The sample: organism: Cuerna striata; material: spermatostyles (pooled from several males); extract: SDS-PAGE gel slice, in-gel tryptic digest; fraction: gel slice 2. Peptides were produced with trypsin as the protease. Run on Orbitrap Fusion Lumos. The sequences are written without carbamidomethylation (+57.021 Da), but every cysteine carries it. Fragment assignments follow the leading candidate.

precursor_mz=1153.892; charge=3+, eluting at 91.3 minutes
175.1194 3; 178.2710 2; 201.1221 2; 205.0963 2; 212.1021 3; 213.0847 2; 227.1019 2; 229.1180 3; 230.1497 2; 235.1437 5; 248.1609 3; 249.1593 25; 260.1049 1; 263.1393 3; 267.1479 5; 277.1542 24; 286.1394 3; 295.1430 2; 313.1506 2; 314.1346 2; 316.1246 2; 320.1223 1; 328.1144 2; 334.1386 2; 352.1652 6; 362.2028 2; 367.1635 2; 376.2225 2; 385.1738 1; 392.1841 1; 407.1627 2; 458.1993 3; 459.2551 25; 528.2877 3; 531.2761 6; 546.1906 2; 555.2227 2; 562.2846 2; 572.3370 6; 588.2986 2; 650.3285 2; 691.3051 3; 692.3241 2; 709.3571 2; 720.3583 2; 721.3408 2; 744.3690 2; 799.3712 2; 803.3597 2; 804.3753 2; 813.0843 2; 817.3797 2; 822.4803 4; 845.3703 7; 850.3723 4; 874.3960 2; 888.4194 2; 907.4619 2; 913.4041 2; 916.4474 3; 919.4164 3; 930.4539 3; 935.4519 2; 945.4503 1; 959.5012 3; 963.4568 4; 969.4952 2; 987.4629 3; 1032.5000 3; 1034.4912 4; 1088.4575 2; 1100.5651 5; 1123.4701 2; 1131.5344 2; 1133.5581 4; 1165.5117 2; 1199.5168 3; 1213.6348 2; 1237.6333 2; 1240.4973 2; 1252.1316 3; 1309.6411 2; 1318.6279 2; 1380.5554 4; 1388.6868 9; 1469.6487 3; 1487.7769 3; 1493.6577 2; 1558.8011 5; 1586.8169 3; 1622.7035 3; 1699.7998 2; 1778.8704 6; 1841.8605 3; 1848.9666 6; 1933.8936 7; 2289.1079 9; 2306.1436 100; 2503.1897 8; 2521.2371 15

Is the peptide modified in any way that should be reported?
None.

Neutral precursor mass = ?
The expression (m/z − 1.00728) × 3 evaluates to 3458.654 Da.

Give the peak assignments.
y2 +TK 248.16
y3 +N 362.20
y4 +P 459.26
y5 +L 572.34
y7 +HL 822.48
y11 1388.69
y12 +V 1487.78
y13 +A 1558.80
y23 2521.24
y24++ +D 1318.63
b2 +IY 277.15
b3 +V 376.22
b5 +EG 562.28
b6 +F 709.36
b10 1165.51
y2-H2O 230.15
y9-H2O++ 528.29
y23-H2O++ 1252.13
y24-H2O++ 1309.64
a2 249.16
internal VEG 286.14
internal PNT 313.15
internal PES 314.13
internal GFD 320.12
internal DDP 328.11
internal EGF 334.14
internal PESA 385.17

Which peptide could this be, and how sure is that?
IYVEGFDDPESAAEGAHLAVWENHHLLPNTK
Conf.: confident

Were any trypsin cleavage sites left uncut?
None present.